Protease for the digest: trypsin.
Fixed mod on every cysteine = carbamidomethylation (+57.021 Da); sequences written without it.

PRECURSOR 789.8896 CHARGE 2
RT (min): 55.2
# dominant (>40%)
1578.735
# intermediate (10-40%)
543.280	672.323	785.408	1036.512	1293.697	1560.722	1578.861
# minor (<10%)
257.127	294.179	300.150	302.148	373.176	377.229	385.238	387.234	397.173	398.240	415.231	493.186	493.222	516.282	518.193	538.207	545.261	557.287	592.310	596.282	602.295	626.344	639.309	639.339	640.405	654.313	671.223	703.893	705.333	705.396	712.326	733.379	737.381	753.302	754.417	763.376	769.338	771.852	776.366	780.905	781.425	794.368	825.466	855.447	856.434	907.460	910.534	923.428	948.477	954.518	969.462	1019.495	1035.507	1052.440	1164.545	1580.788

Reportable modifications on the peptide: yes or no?
No.

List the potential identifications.
GLMIESYIEPGNQK
Match confidence: 0.99
Other contenders: none

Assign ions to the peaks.
y5 (543.280), y6 (672.323), y7 (785.408), b9 (1036.512), b3 (302.148), b7 (794.368), y9 (1035.507), y10 (1164.545), y6-H2O (654.313), y8 (948.477), b4 (415.231), b8 (907.460), y11++ (639.309), internal IESY (493.222), precursor-H2O++ (780.905), b7-H2O (776.366)

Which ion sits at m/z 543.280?
The identity of the m/z 543.280 peak is y5: the last 5 residues (PGNQK), charge 1+.

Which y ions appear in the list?
y5, y6, y7, y8, y9, y10 and y11.